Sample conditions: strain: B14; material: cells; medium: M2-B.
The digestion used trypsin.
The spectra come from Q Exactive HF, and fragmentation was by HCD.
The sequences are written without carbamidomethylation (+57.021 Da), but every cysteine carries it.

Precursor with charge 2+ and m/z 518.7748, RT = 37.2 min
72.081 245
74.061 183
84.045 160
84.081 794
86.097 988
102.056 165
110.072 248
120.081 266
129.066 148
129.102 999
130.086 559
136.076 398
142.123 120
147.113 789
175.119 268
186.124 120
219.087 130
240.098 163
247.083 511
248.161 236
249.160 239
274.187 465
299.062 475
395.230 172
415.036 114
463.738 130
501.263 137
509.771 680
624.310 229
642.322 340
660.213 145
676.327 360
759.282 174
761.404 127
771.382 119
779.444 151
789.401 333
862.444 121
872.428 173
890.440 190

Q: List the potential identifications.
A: EQLRDFTK (prob. 99%)

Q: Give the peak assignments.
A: 147.113 -> y1 | 248.161 -> y2 | 395.230 -> y3 | 779.444 -> y6 | 642.322 -> b5 | 789.401 -> b6 | 890.440 -> b7 | 129.102 -> y1-H2O | 130.086 -> y1-NH3 | 240.098 -> b2-H2O | 624.310 -> b5-H2O | 771.382 -> b6-H2O | 872.428 -> b7-H2O | 102.056 -> a1 | 862.444 -> a7 | 509.771 -> prec-H2O++ | 74.061 -> imm. T | 84.045 -> imm. E-H2O | 84.081 -> imm. K-NH3 | 86.097 -> imm. L/I | 120.081 -> imm. F

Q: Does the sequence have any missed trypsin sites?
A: The missed-cleavage count is 1, with no cut after R4.

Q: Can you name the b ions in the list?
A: b5, b6 and b7.

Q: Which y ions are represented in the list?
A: y1, y2, y3 and y6.

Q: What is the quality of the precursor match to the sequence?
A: The error is +0.1 ppm relative to the theoretical m/z of 518.7747.